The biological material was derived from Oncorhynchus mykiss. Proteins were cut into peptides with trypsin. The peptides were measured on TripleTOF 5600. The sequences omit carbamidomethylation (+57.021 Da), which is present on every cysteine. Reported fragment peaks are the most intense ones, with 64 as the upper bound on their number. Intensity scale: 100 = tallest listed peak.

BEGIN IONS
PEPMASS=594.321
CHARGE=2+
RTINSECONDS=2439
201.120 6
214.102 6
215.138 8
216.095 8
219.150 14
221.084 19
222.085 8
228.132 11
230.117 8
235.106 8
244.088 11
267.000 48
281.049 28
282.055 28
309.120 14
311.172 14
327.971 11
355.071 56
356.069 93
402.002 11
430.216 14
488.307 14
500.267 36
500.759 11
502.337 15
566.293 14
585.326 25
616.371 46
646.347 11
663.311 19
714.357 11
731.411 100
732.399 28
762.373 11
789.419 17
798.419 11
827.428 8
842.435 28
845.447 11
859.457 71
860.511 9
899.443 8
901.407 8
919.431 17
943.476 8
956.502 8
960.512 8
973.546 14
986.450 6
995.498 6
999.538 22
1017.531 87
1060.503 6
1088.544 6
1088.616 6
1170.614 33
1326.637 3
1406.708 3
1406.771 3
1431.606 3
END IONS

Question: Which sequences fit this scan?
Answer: GLGTQDNTLIR [0.99]

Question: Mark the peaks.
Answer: 215.138 int(TL) | 228.132 b3 | 311.172 b4-H2O | 500.267 y9-H2O++ | 500.759 y9-NH3++ | 502.337 y4 | 585.326 parent-H2O++ | 616.371 y5 | 731.411 y6 | 842.435 y7-NH3 | 859.457 y7 | 943.476 y8-NH3 | 960.512 y8 | 995.498 b10-H2O | 999.538 y9-H2O | 1017.531 y9

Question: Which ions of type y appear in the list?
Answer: y4, y5, y6, y7, y8 and y9.

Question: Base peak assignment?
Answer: That peak, m/z 731.411, is y6: the last 6 residues (DNTLIR), charge 1+.

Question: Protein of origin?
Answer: Annexin (A0A8C7W7X3), residues 277 to 287; the same sequence is also encoded elsewhere (other genes: 20).

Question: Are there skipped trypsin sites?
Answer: Missed cleavages: none.